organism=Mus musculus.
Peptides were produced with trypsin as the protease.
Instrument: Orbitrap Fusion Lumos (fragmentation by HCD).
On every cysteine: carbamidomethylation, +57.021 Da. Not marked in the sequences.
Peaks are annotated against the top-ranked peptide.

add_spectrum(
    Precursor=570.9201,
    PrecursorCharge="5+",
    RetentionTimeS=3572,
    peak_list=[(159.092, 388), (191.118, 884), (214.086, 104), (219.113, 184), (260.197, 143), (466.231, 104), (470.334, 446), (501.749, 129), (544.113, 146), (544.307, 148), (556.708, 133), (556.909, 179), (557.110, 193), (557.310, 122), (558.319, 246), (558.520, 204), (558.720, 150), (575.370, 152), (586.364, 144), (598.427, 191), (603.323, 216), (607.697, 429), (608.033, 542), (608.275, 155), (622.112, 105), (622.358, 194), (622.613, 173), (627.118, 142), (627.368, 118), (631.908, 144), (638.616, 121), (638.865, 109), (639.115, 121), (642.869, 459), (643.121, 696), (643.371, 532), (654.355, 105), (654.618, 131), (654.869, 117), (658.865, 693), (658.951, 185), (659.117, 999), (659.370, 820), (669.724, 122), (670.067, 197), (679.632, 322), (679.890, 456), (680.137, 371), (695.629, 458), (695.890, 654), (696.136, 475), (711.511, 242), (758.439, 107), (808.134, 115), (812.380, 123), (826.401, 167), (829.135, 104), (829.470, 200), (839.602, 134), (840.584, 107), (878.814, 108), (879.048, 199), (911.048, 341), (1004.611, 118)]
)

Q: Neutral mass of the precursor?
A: Neutral mass: 2849.564 Da; formula: (m/z − 1.00728) × 5.

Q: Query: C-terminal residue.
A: K, lysine.

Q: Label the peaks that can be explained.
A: y2 at 260.197, y4 at 470.334, y5 at 598.427, y6 at 711.511, y7 at 839.602, y9^2 at 575.370, y10^2 at 631.908, y14^2 at 911.048, y14^3 at 607.697, y15^3 at 669.724, y19^3 at 829.135, y21^5 at 556.708, b2 at 219.113, y14-64^2 at 879.048, b7-18 at 826.401, a2 at 191.118, Imm-W at 159.092, y21^5 iso1 at 556.909, y21^5 iso2 at 557.110, y21^5 iso3 at 557.310, y14^3 iso1 at 608.033, y19^3 iso1 at 829.470

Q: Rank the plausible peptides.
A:
#1 AFM(ox)NVKHWPWM(ox)KLYFKIKPLLK [0.98]